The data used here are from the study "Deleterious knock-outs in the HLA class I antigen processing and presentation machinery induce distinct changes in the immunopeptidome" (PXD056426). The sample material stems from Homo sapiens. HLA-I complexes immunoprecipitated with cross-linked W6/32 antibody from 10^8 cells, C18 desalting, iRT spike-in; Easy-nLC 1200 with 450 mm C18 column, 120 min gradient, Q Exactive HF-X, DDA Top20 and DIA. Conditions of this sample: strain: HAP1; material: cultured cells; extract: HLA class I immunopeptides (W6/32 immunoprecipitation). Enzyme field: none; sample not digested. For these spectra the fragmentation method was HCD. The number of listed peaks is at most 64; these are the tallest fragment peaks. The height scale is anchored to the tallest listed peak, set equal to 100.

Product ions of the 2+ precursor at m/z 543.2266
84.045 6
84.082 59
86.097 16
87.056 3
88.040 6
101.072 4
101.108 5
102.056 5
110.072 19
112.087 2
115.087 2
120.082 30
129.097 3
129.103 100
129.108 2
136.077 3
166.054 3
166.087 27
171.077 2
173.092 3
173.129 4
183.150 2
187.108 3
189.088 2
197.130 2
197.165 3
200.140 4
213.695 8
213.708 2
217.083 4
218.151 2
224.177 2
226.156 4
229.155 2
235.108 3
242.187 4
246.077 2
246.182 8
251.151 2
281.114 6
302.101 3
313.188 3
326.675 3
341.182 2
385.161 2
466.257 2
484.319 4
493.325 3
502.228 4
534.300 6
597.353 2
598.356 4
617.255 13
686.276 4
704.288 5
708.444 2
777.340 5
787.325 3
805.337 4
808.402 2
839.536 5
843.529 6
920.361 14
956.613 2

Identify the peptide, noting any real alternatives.
RESEDSTDF
Confidence: 0.99

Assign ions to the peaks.
84.045 (imm E-H2O) | 88.040 (imm D) | 102.056 (imm E) | 112.087 (imm R-NH3) | 120.082 (imm F) | 166.087 (y1) | 281.114 (y2) | 502.228 (b4) | 617.255 (b5) | 686.276 (b6-H2O) | 704.288 (b6) | 777.340 (a7) | 787.325 (b7-H2O) | 805.337 (b7) | 920.361 (b8)

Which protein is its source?
Small ribosomal subunit protein uS2m (MRPS2, Q9Y399), residues 50 to 58.

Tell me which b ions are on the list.
b4, b5, b6, b7 and b8.